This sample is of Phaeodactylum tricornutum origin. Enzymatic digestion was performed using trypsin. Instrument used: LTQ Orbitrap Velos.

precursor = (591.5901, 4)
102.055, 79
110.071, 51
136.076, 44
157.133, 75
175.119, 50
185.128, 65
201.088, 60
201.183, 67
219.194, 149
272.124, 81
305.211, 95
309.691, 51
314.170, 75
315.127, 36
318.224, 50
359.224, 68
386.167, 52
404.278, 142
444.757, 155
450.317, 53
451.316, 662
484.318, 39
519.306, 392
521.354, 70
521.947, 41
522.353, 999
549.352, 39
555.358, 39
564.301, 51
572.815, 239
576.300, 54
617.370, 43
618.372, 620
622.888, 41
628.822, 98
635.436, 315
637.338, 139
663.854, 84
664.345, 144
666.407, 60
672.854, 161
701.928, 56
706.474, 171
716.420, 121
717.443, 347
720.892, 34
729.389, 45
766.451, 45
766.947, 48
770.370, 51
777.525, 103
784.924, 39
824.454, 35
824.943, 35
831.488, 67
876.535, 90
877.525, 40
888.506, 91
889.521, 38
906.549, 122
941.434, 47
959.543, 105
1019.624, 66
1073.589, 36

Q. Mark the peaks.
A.
451.316  y1
522.353  y2
635.436  y3
318.224  y3²⁺
706.474  y4
777.525  y5
906.549  y6
1019.624  y7
766.947  y13²⁺
404.278  b1
519.306  b2
618.372  b3
717.443  b4
831.488  b5
888.506  b6
959.543  b7
1073.589  b8
889.521  y6-NH3
157.133  internal AI-CO
185.128  internal AI
201.088  internal AE
272.124  internal AEA
314.170  internal DVV
315.127  internal NAE
386.167  internal ANAE
102.055  E immonium
305.211  intact tag

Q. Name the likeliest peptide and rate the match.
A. [iTRAQ8plex]-VDVVNGANAEAIEAAIAK[iTRAQ8plex], 99%

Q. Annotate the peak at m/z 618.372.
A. Peak m/z 618.372 -> b3: the first 3 residues (VDV), charge 1+.

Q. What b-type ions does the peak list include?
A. b1, b2, b3, b4, b5, b6, b7 and b8.

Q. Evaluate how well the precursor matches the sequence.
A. The expected m/z is 591.5902, making the error -0.2 ppm.